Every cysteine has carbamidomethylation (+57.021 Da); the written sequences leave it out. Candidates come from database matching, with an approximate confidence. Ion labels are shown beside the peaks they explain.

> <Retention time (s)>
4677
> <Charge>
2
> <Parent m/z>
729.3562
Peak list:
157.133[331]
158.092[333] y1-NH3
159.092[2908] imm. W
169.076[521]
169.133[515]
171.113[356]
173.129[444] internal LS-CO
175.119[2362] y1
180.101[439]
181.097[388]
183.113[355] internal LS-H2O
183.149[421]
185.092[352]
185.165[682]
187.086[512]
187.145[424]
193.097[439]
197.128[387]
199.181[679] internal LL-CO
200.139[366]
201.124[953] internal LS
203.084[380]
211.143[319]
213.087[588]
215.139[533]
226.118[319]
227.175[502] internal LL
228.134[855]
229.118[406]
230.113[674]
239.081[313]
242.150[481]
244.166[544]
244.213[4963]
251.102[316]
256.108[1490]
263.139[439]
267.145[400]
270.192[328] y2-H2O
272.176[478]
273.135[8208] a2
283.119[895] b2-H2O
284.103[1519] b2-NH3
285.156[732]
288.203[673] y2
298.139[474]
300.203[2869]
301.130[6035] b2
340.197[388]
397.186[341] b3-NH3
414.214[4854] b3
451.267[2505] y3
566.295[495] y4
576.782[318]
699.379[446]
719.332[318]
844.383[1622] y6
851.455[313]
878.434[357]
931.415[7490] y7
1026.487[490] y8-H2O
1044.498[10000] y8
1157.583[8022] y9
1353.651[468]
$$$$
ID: NWLLSDYDYIR (confidence 99%)
Modifications: none
Chemical formula: C68H96N16O20
Error: -0.6 ppm
Intensity explained: 70%
Protein: phosphatidylinositol 3-kinase (EHI_006130, C4M2P7)
Residues: 258-268
Species: Entamoeba histolytica
Neutral mass: 1456.698 Da
Stretches of unproven order: N1-W2, D6-Y7

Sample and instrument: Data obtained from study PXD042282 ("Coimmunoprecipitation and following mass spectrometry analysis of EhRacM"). Sampled organism(s): Entamoeba histolytica HM-1:IMSS. DSP crosslinking, anti-HA agarose immunoprecipitation, HA-peptide elution; SP3 cleanup, reduction/alkylation, on-bead trypsin digestion; nanoLC C18 reverse-phase, Orbitrap Fusion Lumos DDA with HCD; Mascot/Scaffold search. The protease here was trypsin. Instrument of acquisition: Orbitrap Fusion Lumos.